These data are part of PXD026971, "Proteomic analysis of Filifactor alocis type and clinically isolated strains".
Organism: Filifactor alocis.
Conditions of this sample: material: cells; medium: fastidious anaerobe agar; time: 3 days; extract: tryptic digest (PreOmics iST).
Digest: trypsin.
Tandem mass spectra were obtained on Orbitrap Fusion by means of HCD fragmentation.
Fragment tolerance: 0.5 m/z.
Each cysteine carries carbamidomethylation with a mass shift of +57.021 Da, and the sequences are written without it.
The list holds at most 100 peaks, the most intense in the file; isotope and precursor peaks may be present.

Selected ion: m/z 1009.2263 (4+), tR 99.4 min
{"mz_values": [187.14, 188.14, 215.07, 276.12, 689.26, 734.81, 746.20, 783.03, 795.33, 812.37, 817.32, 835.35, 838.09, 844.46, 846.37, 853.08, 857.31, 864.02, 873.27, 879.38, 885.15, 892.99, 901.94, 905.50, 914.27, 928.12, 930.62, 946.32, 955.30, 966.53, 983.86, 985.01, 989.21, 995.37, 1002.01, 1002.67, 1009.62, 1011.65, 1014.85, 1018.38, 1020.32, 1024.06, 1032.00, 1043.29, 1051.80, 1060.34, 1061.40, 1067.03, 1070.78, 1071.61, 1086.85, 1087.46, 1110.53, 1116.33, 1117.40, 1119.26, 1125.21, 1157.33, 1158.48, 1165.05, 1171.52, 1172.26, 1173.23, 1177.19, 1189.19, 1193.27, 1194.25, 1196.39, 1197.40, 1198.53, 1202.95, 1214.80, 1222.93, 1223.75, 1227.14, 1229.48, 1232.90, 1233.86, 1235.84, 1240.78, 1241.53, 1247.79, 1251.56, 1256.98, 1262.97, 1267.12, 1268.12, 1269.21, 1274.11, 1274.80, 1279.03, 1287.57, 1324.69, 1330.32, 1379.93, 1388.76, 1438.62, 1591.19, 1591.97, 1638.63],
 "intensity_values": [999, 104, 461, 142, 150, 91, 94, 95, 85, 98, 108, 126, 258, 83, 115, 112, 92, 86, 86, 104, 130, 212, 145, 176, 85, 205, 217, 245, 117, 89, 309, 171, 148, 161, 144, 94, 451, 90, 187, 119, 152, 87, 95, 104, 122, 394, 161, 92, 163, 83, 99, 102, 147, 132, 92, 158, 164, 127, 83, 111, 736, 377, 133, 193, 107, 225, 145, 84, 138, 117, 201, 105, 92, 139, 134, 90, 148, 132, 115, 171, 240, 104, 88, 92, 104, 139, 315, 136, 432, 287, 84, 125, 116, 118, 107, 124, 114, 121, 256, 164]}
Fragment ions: 276.12 -> y2, 689.26 -> y5, 817.32 -> y6, 946.32 -> y7, 1060.34 -> y8, 1287.57 -> y10, 1330.32 -> y22++, 215.07 -> b2, 989.21 -> b9, 1223.75 -> b22++, 187.14 -> a2, 1274.11 -> b23++ or y33+++, 1061.40 -> y8 M+1
Matches:
* TIVDTMVNDGLTDAFNHYHMGITAENINEQWNITR	high, 99%
Modifications: none; Formula: C174H265N49O58S2; Calculated monoisotopic mass: 4032.8734 Da; Precursor mass error: +0.7 ppm; Protein: Acetyl-CoA acetyltransferase (HMPREF0389_00745, D6GPX2); Measured neutral mass: 4032.876 Da